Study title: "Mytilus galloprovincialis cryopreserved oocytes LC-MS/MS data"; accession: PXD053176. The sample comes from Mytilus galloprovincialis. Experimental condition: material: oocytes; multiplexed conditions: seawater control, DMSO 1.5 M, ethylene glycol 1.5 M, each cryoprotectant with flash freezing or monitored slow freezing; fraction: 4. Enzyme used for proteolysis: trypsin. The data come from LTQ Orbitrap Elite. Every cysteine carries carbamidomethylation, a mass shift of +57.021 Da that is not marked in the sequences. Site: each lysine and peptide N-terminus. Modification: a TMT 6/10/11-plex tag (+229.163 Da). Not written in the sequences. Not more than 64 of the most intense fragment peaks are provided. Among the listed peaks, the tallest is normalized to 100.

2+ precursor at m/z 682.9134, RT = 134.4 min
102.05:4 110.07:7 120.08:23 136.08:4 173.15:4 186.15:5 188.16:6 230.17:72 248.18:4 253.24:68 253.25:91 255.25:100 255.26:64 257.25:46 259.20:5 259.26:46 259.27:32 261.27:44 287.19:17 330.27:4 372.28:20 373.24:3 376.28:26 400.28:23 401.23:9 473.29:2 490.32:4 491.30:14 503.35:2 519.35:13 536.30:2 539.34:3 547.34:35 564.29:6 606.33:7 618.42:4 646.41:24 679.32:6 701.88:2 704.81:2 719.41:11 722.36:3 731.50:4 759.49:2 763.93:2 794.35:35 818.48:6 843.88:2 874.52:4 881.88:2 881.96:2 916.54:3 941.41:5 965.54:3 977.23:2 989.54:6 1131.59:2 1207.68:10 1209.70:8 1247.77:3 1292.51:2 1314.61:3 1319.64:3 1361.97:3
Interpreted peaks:
imm(F): 120.08
cleaved tag: 230.17
a1: 259.20
b1: 287.19
a2: 372.28
y1: 376.28
b2: 400.28
y5-NH3^2: 401.23
y2-H2O: 473.29
y2: 491.30
a3: 519.35
b3: 547.34
y3: 606.33
a4: 618.42
b4: 646.41
y4: 719.41
a5: 731.50
b5: 759.49
y5: 818.48
b6: 874.52
y6: 965.54
b7: 989.54
What it could be: {"GLFVIDDK": "99%"}
Mods: only the fixed ones | Theoretical neutral mass: 1363.8117 Da | Precursor error: +0.4 ppm | Explained intensity: 34% | Backbone bonds with an ion: 7 of 7 | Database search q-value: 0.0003 | Observed mass: 1363.812 Da